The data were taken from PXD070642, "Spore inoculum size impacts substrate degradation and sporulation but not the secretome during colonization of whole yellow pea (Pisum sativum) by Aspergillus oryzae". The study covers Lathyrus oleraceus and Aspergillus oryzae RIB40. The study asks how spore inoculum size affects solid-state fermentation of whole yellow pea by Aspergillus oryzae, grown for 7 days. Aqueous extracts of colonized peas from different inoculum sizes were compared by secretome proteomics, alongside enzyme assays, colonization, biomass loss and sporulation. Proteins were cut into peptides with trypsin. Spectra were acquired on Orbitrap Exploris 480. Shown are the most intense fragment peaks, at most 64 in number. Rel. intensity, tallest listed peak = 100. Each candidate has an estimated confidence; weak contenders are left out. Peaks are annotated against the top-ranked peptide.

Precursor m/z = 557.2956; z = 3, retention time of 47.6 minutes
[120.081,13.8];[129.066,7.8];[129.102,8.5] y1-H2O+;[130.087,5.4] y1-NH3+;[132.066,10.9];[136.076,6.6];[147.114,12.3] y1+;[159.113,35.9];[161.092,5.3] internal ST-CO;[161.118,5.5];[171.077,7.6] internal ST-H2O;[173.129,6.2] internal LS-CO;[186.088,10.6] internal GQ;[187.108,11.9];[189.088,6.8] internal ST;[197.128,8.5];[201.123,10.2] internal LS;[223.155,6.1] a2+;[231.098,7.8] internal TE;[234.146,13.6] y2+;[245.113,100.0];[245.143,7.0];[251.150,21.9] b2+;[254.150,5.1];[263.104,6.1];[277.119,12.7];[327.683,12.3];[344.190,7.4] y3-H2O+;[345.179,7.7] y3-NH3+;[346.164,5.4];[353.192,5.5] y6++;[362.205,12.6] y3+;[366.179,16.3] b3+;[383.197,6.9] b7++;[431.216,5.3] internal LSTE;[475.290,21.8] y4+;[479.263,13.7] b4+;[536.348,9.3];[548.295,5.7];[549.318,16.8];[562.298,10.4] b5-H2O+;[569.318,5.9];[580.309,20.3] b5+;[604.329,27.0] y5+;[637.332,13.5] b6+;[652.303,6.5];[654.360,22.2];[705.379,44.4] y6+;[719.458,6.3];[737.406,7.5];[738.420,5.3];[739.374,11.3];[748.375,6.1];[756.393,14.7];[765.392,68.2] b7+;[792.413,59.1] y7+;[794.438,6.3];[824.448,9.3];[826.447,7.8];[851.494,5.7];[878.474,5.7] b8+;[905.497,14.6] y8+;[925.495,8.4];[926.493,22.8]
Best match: LHDLTGQLSTELQSK
Conf.: very strong
Mods: none
Chemical formula: C71H120N20O26
Calculated mass: 1668.8683 Da
Mass error: -2.0 ppm
Cleavages seen: 13 of 14
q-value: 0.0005
Protein: Cell wall mannoprotein 1 (AO090023000804, Q2UGK8)
Residues: 185-199
Taxon: Aspergillus oryzae
Neutral mass: 1668.865 Da
Termini: one end was not made by the enzyme
Order taken from the database: L1-H2